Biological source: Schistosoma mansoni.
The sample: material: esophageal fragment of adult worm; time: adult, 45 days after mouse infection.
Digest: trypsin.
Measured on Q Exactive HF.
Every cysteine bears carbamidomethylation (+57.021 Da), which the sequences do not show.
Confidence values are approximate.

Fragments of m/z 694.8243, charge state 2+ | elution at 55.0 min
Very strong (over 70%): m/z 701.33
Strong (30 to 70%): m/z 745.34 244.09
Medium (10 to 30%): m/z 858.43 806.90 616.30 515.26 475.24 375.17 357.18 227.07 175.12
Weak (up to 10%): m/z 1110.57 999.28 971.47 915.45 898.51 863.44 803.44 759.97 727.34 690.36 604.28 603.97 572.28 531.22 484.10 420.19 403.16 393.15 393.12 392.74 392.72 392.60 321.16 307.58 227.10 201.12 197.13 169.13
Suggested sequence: [-17.0265]-QSGFQIETPNER
Assignment confidence: very high, 99%
Mods: cyclisation to pyroglutamate on the N-terminus | Calculated mass: 1387.6368 Da | Precursor mass error: -2.0 ppm | Bond coverage: 6 of 11 | Source protein: ATP-diphosphohydrolase 1 (ATPDase1, Q7YTA4) | Protein's organism: Schistosoma mansoni | Order not shown by the fragments: Q1-F4, P9-E11
Interpreted peaks: 175.12 y(1) | 515.26 y(4) | 616.30 y(5) | 745.34 y(6) | 858.43 y(7) | 403.16 b(4) | 531.22 b(5) | 727.34 y(6)-H2O | 375.17 a(4) | 420.19 int. SGFQ